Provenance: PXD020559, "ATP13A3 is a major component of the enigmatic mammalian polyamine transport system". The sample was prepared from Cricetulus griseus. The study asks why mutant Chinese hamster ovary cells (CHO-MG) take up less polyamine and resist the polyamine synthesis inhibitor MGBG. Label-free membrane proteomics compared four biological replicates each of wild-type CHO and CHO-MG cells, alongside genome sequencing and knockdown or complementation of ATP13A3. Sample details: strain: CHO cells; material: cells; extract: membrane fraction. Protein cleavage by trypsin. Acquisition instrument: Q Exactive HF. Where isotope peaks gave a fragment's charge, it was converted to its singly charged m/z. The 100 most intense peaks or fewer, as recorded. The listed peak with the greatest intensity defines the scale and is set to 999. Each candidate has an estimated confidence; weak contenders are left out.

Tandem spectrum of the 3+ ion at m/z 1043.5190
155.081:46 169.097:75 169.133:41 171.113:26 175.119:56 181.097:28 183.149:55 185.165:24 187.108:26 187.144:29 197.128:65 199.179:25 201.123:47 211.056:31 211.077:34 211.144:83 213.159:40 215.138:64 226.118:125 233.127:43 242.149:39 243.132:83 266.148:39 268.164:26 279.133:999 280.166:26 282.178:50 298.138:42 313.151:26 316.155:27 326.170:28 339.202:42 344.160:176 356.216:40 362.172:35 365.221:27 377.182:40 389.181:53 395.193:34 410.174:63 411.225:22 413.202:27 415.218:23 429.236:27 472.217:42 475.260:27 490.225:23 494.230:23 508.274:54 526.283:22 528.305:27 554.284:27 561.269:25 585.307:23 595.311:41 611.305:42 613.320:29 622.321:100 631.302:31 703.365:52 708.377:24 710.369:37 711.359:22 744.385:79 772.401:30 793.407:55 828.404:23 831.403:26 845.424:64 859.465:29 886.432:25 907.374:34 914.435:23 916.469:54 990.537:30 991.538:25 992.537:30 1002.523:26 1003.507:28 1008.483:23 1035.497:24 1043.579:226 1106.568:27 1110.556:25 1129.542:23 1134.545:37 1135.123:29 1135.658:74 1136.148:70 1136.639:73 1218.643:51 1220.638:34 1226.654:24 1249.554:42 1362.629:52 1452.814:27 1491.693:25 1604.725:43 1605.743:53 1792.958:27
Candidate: LELPQYTASGSDVENPYTLIDSLVLMPY
Confidence: 0.90
PTMs: none
Elemental formula: C142H218N30O47S
Theoretical neutral mass: 3127.5311 Da
Cleavage: one end was not made by the enzyme
Stretches of unproven order: L1-E2, P4-Y6, G10-N15, P16-L23, V24-L25, P27-Y28
Peaks accounted for:
  279.133 y2
  622.321 y5
  243.132 b2
  744.385 b6
  215.138 a2
  845.424 b7
  410.174 y3
  916.469 b8
  389.181 internal PQY
  703.365 internal PYTLID
  1604.725 b15
  339.202 internal LPQ
  356.216 b3
  1003.507 b9
  490.225 internal PQYT
  415.218 internal DSLV
  828.404 b7-NH3
  1129.542 b11-H2O